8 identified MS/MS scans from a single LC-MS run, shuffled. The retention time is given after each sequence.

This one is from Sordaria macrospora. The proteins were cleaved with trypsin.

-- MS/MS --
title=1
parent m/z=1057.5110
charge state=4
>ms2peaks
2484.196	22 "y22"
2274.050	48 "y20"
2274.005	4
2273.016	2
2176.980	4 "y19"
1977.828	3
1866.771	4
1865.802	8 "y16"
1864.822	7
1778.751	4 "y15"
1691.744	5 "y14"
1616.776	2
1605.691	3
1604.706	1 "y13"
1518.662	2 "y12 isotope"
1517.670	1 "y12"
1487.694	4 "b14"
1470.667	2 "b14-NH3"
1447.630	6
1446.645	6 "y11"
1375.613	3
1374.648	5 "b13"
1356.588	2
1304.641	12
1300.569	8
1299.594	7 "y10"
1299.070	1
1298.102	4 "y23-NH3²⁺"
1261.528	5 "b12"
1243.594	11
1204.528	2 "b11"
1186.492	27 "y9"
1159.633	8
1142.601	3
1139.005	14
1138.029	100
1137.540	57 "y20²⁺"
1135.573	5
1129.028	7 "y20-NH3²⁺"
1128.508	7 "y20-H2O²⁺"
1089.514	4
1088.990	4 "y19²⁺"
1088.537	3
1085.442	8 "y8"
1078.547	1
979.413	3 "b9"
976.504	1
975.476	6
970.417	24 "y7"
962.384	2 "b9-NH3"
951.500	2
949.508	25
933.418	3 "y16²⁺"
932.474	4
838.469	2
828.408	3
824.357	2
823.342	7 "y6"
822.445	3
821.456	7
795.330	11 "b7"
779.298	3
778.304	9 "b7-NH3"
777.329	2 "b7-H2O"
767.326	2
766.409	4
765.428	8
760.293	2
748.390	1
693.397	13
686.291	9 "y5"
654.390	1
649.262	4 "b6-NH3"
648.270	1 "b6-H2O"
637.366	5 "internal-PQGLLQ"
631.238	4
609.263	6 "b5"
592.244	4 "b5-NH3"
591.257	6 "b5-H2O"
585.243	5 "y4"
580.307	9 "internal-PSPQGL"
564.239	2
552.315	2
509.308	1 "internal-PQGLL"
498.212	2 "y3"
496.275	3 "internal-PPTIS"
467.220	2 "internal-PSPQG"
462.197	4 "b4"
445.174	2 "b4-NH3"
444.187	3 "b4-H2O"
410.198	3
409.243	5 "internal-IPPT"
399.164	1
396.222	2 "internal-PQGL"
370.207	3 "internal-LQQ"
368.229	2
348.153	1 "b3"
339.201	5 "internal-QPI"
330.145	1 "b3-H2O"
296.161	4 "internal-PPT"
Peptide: EAFNFGEPSPQGLLQQPIPPTISSSSAFITDFHTSC(+57.02)YR
Estimated confidence: 99%
RT: 96.7 min

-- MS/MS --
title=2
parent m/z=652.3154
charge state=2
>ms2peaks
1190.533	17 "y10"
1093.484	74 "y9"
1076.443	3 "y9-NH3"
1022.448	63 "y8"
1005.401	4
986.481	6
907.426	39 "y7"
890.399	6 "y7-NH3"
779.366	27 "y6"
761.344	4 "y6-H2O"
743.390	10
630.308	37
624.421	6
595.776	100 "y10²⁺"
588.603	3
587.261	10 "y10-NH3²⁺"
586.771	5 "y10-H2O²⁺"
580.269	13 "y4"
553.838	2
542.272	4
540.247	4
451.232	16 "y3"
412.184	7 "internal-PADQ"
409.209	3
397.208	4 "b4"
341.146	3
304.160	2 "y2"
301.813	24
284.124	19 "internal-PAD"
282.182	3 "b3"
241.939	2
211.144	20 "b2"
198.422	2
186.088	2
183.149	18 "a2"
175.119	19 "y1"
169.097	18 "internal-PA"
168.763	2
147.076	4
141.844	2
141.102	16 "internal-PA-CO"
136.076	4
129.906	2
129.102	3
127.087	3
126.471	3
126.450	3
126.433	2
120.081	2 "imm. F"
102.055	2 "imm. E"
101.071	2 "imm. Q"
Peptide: LPADQQAEFER
Estimated confidence: 99%
RT: 26.7 min

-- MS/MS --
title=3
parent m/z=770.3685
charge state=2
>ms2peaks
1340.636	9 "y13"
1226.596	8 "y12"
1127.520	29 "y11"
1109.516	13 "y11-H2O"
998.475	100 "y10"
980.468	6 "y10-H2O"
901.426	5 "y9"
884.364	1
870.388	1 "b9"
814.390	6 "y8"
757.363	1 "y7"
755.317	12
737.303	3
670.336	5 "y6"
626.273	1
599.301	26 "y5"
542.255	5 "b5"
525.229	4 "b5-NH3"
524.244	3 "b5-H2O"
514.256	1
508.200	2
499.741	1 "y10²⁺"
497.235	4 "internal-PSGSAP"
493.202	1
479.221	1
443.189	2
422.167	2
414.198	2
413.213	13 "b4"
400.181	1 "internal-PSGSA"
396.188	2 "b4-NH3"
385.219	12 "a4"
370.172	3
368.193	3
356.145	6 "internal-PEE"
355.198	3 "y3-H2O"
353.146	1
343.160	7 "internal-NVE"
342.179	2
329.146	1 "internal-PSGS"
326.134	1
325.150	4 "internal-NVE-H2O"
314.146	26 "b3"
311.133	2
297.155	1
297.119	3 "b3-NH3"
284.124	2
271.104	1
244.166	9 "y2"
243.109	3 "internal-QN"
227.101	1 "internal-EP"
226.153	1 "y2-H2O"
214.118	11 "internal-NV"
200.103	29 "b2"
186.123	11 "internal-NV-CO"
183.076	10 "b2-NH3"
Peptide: AQNVEPSGSAPEEPK
Estimated confidence: 99%
RT: 15.3 min

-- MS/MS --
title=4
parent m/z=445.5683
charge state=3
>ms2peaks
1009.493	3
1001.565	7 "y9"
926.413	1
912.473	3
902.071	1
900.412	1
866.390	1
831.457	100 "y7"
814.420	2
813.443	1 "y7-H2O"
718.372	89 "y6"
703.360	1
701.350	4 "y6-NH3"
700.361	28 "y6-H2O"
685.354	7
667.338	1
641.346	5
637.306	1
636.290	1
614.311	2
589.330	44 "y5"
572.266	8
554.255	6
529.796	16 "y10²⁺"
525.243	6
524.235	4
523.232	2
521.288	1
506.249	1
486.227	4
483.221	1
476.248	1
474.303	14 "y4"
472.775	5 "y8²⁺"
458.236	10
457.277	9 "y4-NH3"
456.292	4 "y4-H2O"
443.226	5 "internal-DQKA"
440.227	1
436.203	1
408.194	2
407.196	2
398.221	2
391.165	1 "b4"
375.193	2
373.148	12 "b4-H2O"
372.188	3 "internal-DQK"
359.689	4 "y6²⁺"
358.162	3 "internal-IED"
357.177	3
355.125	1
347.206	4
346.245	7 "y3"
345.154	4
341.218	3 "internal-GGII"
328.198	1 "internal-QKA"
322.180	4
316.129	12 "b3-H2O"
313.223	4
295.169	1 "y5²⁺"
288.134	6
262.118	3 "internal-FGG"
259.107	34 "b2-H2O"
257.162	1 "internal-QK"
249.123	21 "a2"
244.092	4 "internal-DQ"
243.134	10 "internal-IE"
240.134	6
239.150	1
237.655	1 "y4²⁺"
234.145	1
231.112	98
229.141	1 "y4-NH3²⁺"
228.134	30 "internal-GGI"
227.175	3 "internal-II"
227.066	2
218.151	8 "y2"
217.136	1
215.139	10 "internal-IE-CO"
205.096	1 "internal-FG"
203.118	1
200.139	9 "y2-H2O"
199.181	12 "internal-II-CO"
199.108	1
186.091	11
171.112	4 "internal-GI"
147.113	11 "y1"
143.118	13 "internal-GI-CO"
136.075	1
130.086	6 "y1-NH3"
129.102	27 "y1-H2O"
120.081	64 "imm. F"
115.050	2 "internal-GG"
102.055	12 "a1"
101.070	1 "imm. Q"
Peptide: EFGGIIEDQKAK
Estimated confidence: 99%
RT: 26.4 min

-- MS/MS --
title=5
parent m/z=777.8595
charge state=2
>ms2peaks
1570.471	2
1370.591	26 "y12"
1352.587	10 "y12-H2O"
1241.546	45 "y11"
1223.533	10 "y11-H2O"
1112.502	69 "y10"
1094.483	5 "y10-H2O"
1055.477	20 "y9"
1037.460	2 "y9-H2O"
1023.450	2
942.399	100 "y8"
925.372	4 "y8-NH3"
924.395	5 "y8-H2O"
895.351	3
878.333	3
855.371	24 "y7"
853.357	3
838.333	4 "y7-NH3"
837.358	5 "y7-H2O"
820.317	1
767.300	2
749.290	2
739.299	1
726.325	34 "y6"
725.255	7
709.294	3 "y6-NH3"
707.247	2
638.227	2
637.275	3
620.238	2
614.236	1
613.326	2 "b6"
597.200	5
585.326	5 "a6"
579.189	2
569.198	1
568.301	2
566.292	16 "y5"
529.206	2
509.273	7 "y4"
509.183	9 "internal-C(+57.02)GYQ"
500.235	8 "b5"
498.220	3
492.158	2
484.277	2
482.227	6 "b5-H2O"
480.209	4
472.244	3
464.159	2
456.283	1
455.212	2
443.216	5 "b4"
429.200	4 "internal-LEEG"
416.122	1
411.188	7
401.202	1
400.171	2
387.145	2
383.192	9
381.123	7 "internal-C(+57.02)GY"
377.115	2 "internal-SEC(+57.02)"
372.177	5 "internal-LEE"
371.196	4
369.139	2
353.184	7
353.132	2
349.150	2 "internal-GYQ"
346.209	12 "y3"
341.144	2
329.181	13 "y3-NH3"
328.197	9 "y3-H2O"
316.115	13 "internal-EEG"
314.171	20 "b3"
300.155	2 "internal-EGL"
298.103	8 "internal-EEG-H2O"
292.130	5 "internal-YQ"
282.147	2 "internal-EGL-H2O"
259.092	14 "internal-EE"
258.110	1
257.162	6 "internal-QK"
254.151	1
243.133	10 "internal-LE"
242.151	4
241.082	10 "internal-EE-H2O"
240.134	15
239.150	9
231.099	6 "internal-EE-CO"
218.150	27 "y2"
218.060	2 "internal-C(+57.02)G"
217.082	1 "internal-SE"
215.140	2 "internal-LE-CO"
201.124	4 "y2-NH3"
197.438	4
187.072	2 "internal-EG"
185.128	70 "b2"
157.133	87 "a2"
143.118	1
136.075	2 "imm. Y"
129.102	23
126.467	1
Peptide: ALEEGLSEC(+57.02)GYQKA
Estimated confidence: 99%
RT: 31.4 min

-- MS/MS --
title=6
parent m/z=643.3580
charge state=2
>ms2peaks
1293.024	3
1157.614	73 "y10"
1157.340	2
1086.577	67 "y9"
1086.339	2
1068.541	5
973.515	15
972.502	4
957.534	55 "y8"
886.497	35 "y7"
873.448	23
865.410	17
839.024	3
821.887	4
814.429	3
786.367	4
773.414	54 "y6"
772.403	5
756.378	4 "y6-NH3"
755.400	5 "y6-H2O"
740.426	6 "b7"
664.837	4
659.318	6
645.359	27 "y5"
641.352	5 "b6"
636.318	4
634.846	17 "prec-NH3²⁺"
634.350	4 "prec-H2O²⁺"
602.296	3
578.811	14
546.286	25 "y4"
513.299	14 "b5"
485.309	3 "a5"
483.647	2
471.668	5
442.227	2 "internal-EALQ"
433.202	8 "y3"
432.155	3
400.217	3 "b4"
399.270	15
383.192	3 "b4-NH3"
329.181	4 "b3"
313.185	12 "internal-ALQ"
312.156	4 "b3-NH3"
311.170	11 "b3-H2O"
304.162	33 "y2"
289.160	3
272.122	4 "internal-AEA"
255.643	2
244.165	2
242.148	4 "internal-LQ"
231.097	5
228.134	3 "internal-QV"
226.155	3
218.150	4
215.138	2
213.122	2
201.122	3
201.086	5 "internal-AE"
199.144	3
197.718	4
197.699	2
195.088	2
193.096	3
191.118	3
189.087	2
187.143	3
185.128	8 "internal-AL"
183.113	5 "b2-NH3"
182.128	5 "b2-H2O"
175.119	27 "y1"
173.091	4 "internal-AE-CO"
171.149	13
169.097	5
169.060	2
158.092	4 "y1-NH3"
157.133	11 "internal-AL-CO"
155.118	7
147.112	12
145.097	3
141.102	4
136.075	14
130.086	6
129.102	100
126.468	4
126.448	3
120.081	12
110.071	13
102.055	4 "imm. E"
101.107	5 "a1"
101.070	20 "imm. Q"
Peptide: KAEALQVLEER
Estimated confidence: 99%
RT: 29.7 min

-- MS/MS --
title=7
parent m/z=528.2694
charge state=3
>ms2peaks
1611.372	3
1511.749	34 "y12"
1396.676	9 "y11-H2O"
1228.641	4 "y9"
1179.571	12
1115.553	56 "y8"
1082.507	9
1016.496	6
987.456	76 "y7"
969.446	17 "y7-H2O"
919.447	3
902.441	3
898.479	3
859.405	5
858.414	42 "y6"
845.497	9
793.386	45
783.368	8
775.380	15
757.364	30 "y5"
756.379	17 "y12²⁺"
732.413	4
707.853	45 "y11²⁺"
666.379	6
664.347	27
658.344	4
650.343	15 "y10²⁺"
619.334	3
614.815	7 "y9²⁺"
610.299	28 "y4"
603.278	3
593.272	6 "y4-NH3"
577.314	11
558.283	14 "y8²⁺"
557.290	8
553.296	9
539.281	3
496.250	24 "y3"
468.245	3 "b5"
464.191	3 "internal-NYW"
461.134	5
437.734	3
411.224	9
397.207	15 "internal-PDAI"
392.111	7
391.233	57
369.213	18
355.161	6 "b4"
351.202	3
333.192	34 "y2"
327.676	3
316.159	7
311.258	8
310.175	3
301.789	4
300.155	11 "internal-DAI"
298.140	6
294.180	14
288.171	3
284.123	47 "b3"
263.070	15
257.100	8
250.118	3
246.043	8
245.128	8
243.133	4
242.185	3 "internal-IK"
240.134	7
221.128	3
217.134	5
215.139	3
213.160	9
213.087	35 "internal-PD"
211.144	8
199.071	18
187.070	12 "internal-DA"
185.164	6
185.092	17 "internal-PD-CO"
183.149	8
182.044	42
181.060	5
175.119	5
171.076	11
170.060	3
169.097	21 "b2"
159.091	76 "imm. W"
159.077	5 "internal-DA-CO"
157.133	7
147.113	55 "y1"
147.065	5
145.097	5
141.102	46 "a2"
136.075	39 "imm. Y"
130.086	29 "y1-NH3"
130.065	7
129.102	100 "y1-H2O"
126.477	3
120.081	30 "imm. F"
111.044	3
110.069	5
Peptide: APDAIKETFNYWK
Estimated confidence: 99%
Likely also present: DM(+15.99)ESWPFK, 2+, precursor 528.23. Ions: 263.070 is b2, 294.180 is y2, 391.233 is y3, 392.111 is b3, 577.314 is y4, 664.347 is y5, 793.386 is y6
RT: 50.0 min

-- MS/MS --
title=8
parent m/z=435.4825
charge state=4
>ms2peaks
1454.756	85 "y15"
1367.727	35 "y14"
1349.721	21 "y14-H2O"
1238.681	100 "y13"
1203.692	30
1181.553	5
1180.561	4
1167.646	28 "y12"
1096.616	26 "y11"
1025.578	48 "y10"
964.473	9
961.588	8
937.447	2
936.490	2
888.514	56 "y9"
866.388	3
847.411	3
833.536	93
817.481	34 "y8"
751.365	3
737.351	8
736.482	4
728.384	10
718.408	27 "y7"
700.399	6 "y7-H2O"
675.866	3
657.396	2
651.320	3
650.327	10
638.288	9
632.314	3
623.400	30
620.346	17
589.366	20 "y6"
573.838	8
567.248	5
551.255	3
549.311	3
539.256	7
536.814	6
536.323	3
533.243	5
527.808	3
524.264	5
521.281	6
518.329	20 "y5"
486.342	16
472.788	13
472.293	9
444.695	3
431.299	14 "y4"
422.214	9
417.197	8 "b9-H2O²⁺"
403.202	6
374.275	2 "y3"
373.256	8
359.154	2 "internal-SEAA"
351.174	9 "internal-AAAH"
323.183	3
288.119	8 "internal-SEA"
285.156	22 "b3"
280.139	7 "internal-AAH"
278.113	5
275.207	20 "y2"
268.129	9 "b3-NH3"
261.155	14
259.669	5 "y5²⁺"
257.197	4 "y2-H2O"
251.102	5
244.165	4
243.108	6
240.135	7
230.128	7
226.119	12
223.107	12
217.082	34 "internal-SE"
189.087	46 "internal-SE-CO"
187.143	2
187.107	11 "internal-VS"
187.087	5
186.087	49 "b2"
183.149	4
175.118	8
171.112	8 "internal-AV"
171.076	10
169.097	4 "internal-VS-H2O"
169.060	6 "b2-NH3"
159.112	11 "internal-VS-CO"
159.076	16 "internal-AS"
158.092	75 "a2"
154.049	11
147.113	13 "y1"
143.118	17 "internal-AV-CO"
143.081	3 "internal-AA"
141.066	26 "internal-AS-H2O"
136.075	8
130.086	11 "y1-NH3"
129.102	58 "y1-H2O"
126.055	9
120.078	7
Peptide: NAVSEAAAHAVEASGVKK
Estimated confidence: 99%
RT: 28.6 min